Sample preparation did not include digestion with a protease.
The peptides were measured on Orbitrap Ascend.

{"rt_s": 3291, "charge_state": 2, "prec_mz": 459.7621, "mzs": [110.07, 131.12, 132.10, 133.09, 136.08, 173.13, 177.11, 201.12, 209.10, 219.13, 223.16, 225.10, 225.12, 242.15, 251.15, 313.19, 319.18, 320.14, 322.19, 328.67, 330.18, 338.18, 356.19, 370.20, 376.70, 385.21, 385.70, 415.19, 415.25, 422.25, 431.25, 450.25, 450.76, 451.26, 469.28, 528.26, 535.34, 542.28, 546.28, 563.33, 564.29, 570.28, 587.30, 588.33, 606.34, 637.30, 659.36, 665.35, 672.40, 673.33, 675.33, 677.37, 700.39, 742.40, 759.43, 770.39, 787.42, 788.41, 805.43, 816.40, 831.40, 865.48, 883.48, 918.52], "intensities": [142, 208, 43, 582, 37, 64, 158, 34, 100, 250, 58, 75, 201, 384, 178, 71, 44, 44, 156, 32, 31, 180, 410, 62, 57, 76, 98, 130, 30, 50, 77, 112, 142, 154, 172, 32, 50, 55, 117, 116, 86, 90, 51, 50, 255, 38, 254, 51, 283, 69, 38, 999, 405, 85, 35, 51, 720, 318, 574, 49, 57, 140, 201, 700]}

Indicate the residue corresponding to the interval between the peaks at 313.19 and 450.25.
Delta = 137.06; match: histidine (H) (residue mass 137.06).

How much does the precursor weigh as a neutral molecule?
M = (m/z − 1.00728) × 2 = 917.510 Da.

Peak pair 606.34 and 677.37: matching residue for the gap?
The gap amounts to 71.03; the matching residue is alanine (A) at residue mass 71.04.

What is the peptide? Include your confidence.
1. LQAHLHSL [0.99]

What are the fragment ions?
- 110.07: imm H
- 132.10: y1
- 201.12: y2-H2O
- 209.10: internal-AH
- 219.13: y2
- 223.16: internal-HL-CO
- 225.10: internal-HS
- 225.12: b2-NH3
- 242.15: b2
- 251.15: internal-HL
- 313.19: b3
- 322.19: internal-AHL
- 330.18: y6-H2O 2+
- 338.18: y3-H2O
- 356.19: y3
- 385.21: b7-H2O 2+
- 385.70: b7-NH3 2+
- 422.25: a4
- 450.25: b4
- 450.76: precursor-H2O 2+
- 451.26: y4-H2O
- 469.28: y4
- 535.34: a5
- 563.33: b5
- 588.33: y5-H2O
- 606.34: y5
- 659.36: y6-H2O
- 672.40: a6
- 677.37: y6
- 700.39: b6
- 759.43: a7
- 770.39: b7-NH3
- 787.42: b7
- 788.41: y7-NH3
- 805.43: y7
- 918.52: precursor

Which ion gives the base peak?
m/z 677.37: y6, the last 6 residues (AHLHSL), charge 1+.

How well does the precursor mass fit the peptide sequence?
The theoretical value, m/z 459.7614, yields a relative error of +1.5 ppm.